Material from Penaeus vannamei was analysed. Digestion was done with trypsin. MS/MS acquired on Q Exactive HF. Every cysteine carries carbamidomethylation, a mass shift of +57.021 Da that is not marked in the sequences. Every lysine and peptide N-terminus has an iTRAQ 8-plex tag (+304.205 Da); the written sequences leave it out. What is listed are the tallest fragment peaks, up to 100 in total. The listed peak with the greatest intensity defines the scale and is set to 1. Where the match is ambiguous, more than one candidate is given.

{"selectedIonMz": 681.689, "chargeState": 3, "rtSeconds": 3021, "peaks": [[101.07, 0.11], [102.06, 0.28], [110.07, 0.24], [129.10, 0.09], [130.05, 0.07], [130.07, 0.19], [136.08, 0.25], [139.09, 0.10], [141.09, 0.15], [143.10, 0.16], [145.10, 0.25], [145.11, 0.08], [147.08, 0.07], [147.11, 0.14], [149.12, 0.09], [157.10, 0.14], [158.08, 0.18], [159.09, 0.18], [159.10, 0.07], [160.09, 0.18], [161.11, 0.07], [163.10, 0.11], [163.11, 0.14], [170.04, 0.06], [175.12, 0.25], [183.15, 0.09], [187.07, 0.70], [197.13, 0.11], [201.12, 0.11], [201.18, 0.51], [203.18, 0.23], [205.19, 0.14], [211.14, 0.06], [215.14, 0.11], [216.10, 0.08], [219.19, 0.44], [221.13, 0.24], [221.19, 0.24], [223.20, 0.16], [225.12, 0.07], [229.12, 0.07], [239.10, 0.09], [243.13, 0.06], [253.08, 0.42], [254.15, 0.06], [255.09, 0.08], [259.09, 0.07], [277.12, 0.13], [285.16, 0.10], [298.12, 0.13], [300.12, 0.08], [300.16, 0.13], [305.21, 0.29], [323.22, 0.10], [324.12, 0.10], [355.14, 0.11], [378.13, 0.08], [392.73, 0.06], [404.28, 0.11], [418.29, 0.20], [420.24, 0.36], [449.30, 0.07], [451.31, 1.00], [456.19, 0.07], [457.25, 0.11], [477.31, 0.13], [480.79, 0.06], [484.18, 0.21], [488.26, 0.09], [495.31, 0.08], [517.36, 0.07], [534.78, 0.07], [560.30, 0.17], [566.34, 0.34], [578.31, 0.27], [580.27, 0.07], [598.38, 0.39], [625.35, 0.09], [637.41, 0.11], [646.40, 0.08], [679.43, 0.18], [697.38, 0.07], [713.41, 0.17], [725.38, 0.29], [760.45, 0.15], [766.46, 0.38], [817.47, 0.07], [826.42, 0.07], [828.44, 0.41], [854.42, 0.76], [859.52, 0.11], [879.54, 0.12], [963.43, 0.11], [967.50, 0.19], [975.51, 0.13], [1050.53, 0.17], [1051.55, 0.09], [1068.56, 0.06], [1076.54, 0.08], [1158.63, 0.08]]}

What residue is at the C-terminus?
Lysine (K).

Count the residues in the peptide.
12 amino acid residues.

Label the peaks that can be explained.
y(1) 451.31; y(2) 598.38; y(3) 713.41; y(4) 828.44; y(5) 975.51; y(5)^2 488.26; y(6) 1076.54; b(1) 420.24; b(3) 578.31; b(4) 725.38; b(5) 854.42; b(6) 967.50; b(3)-H2O 560.30; b(7)-H2O 1050.53; a(4) 697.38; a(5) 826.42; int. FN[+0.9840]D 378.13; immonium E 102.06

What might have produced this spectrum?
DGTFELTFN[+0.9840]DFK
Probability correct: 0.99
Could also be: nothing close

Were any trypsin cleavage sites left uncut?
Count: 0.